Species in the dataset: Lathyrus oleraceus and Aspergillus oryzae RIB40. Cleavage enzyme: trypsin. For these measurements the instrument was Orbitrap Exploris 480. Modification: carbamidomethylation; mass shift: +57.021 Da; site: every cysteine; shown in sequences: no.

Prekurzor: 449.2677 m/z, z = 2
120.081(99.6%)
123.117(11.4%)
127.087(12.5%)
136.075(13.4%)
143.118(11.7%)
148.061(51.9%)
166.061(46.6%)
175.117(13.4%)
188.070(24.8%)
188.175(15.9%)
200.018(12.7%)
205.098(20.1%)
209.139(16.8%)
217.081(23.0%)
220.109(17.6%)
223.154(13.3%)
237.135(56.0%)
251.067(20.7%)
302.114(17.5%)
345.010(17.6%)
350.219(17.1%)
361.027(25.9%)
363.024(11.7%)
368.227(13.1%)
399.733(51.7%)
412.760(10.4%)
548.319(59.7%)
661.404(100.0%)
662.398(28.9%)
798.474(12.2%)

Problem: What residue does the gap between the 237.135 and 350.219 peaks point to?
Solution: The difference is 113.084, which corresponds to leucine or isoleucine (L/I), residue mass 113.084.

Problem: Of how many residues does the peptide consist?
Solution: 7 residues.

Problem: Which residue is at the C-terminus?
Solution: Arginine (R).

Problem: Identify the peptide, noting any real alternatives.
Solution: VHIYPIR
Certainty: fairly confident

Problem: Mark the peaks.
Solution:
136.075  Imm-Y
175.117  y1
209.139  a2
237.135  b2
350.219  b3
368.227  y3-NH3
399.733  y6^2+
548.319  y4
661.404  y5
798.474  y6

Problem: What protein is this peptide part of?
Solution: DNA, SC009 (AO090009000539, Q2UTY5, Aspergillus oryzae), residues 183 to 189.

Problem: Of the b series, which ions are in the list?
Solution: b2 and b3.